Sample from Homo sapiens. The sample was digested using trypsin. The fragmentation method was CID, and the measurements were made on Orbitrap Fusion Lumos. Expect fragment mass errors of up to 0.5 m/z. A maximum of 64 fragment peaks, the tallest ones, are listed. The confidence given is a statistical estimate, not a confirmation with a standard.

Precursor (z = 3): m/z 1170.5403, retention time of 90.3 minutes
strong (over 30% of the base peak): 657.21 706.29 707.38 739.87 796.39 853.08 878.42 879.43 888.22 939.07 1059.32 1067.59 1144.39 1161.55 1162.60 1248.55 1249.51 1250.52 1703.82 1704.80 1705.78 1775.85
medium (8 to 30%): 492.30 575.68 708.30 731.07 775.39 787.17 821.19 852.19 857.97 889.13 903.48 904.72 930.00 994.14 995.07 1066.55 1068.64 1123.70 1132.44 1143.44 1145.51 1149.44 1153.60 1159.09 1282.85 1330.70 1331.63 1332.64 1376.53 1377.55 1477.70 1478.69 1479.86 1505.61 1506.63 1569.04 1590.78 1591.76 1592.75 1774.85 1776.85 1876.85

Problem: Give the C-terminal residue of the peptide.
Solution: That is arginine (R).

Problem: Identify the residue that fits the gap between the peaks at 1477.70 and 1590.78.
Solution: The step is 113.08; leucine or isoleucine (L/I) has residue mass 113.08 and matches it.

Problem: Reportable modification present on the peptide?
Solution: Yep: a TMT 6/10/11-plex tag on the N-terminus, oxidation on M10 and carbamidomethylation on C26.

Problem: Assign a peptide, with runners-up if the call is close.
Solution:
- [TMT6plex]-VYPGEQYTYM[Oxidation]LLATEEQSPGEGDGNC[Carbamidomethyl]VTR, 99%

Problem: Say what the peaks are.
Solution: {"b2": 492.30, "y6": 706.29, "y6 iso1": 707.38, "b5": 775.39, "y8": 878.42, "b6": 903.48, "b15-H2O(2+)": 994.14, "b7": 1066.55, "b16(2+)": 1067.59, "y11-H2O": 1143.44, "y11": 1161.55, "y11 iso1": 1162.60, "y12": 1248.55, "b9": 1330.70, "b9 iso1": 1331.63, "y13": 1376.53, "b10": 1477.70, "y14": 1505.61, "y14 iso1": 1506.63, "b11": 1590.78, "b12": 1703.82, "b13": 1774.85}

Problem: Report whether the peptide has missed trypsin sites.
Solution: Missed sites: 0.

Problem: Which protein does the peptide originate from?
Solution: Ceruloplasmin (CP, P00450), residues 149 to 177.

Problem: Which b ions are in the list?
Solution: b2, b5, b6, b7, b9, b10, b11, b12, b13 and b16.

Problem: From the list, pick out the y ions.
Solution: y6, y8, y11, y12, y13 and y14.